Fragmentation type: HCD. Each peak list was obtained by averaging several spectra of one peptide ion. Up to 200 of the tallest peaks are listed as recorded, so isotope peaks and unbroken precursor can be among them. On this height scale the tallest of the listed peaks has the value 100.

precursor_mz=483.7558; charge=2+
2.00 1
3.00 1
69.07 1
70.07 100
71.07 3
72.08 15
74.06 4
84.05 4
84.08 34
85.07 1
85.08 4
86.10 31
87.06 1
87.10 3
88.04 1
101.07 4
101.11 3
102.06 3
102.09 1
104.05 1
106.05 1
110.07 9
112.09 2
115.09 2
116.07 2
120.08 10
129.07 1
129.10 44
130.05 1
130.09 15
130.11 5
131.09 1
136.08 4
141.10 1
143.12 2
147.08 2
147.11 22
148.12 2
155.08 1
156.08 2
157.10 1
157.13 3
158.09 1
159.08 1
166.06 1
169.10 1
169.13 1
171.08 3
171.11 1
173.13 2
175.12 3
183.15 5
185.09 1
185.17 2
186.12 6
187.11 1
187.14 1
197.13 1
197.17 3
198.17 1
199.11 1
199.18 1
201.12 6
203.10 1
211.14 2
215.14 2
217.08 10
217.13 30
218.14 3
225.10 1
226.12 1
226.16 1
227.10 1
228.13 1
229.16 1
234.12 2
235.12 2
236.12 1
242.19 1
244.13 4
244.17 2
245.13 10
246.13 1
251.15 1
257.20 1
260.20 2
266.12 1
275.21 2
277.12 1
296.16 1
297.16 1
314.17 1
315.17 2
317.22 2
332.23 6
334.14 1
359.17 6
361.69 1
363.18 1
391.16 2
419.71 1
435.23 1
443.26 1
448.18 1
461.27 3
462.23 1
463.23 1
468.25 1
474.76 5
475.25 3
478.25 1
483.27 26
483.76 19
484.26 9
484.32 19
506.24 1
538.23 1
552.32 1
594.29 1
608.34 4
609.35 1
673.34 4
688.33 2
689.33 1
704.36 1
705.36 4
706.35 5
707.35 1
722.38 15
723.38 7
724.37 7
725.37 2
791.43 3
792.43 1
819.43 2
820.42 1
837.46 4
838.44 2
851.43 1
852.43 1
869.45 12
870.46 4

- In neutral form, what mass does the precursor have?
  965.497 Da, the result of (m/z minus 1.00728) times 2.

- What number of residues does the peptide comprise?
  The peptide has 8 residues.

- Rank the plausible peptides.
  {"PFNFEGKK": "99%"}

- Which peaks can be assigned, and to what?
  70.07: P immonium, 71.07: P immonium+i, 84.05: E-H2O immonium, 84.08: K-NH3 immonium, 85.08: K-NH3 immonium+i, 87.06: N immonium, 101.11: K immonium, 102.06: E immonium, 120.08: F immonium, 129.10: y1-H2O, 130.09: y1-NH3, 130.11: y1-H2O+i, 131.09: y1-NH3+i, 147.11: y1, 148.12: y1+i, 186.12: GK internal, 217.13: a2, 218.14: a2+i, 245.13: b2, 246.13: b2+i, 257.20: y2-H2O, 275.21: y2, 277.12: FE internal, 296.16: y5-NH3(2+), 297.16: EGK-H2O internal, 315.17: EGK internal, 332.23: y3, 334.14: FEG internal, 359.17: b3, 391.16: NFE internal, 435.23: y7(2+), 443.26: y4-H2O, 448.18: NFEG internal, 461.27: y4, 462.23: FEGK internal, 478.25: a4, 483.76: parent(2+), 484.26: parent(2+)+i, 506.24: b4, 538.23: FNFE internal, 608.34: y5, 609.35: y5+i, 705.36: y6-NH3, 722.38: y6, 723.38: y6+i, 851.43: y7-H2O, 852.43: y7-NH3, 869.45: y7, 870.46: y7+i

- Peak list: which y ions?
  y1, y2, y3, y4, y5, y6 and y7.

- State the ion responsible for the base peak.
  m/z: 70.07 | Ion: P immonium | Description: the immonium ion of proline